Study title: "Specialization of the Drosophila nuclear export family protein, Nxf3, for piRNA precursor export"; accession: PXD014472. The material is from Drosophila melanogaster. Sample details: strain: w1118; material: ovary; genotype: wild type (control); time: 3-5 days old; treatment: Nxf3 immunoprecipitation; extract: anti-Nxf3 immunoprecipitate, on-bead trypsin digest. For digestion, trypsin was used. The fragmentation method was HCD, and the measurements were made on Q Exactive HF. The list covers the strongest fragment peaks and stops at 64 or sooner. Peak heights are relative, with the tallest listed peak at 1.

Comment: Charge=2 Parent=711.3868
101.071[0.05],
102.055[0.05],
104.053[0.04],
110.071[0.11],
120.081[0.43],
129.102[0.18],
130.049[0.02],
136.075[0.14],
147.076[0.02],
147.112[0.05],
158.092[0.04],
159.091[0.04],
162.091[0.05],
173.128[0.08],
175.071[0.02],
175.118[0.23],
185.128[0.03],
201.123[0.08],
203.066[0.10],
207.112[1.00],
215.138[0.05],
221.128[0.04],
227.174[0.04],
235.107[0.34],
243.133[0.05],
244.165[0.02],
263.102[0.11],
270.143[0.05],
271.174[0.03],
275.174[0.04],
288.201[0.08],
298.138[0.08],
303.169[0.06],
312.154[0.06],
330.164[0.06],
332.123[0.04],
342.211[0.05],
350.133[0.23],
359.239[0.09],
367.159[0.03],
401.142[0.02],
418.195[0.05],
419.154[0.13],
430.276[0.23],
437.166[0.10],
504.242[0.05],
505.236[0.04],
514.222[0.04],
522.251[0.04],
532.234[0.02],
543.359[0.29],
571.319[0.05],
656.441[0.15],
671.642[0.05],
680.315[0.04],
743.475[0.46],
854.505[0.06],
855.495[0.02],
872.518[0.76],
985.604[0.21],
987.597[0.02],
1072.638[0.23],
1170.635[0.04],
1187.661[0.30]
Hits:
- SFDSLESLIAAIR, probability 99%
Molecular formula: C63H104N16O21
Monoisotopic mass: 1420.7562 Da
Mass error: +2.0 ppm
Share of listed intensity explained: 82%
Cleavages seen: 11 of 12
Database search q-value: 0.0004
Protein match: Putative riboflavin kinase (Rfk, O76206)
Position in protein: 109-121
Taxon: Drosophila melanogaster
Ion assignments: y_1 at 175.12 | y_2 at 288.20 | y_3 at 359.24 | y_4 at 430.28 | y_5 at 543.36 | y_6 at 656.44 | y_7 at 743.48 | y_8 at 872.52 | y_9 at 985.60 | y_10 at 1072.64 | y_11 at 1187.66 | b_2 at 235.11 | b_3 at 350.13 | b_4 at 437.17 | y_1-NH3 at 158.09 | y_2-NH3 at 271.17 | y_3-NH3 at 342.21 | y_8-H2O at 854.51 | y_8-NH3 at 855.50 | y_11-NH3 at 1170.64 | b_3-H2O at 332.12 | b_4-H2O at 419.15 | b_5-H2O at 532.23 | a_2 at 207.11 | int(SL-CO) at 173.13 | int(DS-CO) at 175.07 | int(IA) at 185.13 | int(SL) at 201.12 | int(DS) at 203.07 | int(LE-CO) at 215.14 | int(LI) at 227.17 | int(LE) at 243.13 | int(FD) at 263.10 | int(SLE-H2O) at 312.15 | int(SLE) at 330.16 | Imm-E at 102.06 | Imm-F at 120.08